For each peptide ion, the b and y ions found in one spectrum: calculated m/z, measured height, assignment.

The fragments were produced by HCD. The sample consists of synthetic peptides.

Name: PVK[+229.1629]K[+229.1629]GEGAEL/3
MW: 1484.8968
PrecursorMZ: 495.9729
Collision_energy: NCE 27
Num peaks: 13
132.102 32 y1
197.128 7 b2
261.145 8 y2
277.697 33 b3++
456.326 45 b4++
484.836 11 b5++
549.358 33 b6++
554.386 11 b3
577.869 21 b7++
613.387 73 b8++
645.395 21 y8++
677.908 100 b9++
694.929 7 y9++

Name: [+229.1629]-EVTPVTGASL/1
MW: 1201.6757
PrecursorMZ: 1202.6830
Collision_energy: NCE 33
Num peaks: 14
219.134 2 y2
290.171 1 y3
359.213 35 b1
448.240 7 y5
458.281 50 b2
559.329 100 b3
644.361 21 y7
656.382 4 b4
745.409 6 y8
755.450 40 b5
856.498 20 b6
913.519 17 b7
984.556 21 b8
1071.588 12 b9

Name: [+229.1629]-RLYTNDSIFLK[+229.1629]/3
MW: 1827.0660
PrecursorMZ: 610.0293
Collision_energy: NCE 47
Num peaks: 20
193.639 16 b1++
250.181 2 b2++
331.713 3 b3++
376.276 100 y1
382.237 4 b4++
386.271 17 b1
439.258 14 b5++
489.360 54 y2
496.772 81 b6++
499.355 4 b2
540.288 12 b7++
596.830 1 b8++
636.428 30 y3
662.419 2 b3
749.512 2 y4
763.466 3 b4
877.509 5 b5
992.536 20 b6
1079.568 4 b7
1166.662 1 y8

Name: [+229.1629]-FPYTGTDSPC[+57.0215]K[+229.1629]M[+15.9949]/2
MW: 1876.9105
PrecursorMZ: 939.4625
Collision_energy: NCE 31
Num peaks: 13
377.239 100 b1
474.291 5 b2
637.355 7 b3
738.402 7 b4
751.347 9 y11++
780.395 7 y4
795.424 2 b5
856.940 14 b11++
867.427 16 y5
1011.498 18 b7
1098.531 5 b8
1140.523 2 y8
1501.686 5 y11

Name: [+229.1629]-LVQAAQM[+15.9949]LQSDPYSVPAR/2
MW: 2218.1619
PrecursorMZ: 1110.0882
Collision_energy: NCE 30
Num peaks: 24
175.119 4 y1
343.209 15 y3
343.254 16 b1
442.323 14 b2
529.309 2 y5
570.381 16 b3
641.418 12 b4
712.456 11 b5
789.425 100 y7
840.514 12 b6
904.452 3 y8
987.549 3 b7
991.484 4 y9
1100.634 3 b8
1119.543 4 y10
1228.692 3 b9
1232.627 5 y11
1379.662 2 y12
1430.751 17 b11
1507.721 1 y13
1578.758 2 y14
1649.795 2 y15
1777.854 2 y16
1876.968 2 b15

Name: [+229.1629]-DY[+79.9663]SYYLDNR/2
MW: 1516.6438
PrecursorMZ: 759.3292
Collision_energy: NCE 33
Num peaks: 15
175.119 11 y1
289.162 100 y2
345.197 9 b1
404.189 5 y3
517.273 4 y4
588.227 3 b2
675.259 3 b3
680.336 2 y5
838.322 7 b4
843.400 1 y6
1001.385 6 b5
1114.470 3 b6
1173.461 2 y8
1229.496 15 b7
1343.539 2 b8

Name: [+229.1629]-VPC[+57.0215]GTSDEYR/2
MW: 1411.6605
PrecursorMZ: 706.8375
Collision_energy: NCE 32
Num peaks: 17
175.119 10 y1
329.239 78 b1
338.182 30 y2
467.225 23 y3
542.722 11 y9++
586.322 2 b3
643.344 2 b4
669.284 2 y5
744.391 3 b5
770.332 1 y6
827.353 6 y7
831.423 2 b6
946.450 15 b7
987.384 5 y8
1075.493 16 b8
1084.436 100 y9
1238.556 4 b9